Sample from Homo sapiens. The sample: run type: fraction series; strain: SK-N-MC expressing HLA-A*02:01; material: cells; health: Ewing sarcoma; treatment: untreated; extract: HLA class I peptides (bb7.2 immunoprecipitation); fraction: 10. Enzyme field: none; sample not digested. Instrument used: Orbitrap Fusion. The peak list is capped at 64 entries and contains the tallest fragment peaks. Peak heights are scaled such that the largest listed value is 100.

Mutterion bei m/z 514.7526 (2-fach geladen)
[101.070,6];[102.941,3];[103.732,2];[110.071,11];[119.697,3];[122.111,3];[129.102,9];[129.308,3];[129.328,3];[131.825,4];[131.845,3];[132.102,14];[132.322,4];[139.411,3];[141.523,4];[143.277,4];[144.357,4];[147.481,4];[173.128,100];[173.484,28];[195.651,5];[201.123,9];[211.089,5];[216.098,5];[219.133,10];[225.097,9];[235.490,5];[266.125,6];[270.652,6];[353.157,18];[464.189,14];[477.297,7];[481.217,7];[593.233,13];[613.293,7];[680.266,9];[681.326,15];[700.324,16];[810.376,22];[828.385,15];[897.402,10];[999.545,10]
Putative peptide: SIQSHQESL (0.99)
Modified residues: none
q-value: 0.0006
Protein: Fanconi anemia group I protein (FANCI, Q9NVI1)
Protein positions: 821-829
Species: Homo sapiens
Observed mass: 1027.491 Da
Stretches of unproven order: S1-I2, H5-Q6
Peak assignments:
101.07 → imm Q
110.07 → imm H
132.10 → y1
173.13 → a2
201.12 → b2
216.10 → int. QS
219.13 → y2
225.10 → int. SH
266.13 → int. HQ
353.16 → int. QSH
481.22 → int. QSHQ
613.29 → y5
681.33 → b6
700.32 → y6
810.38 → b7
828.39 → y7
897.40 → b8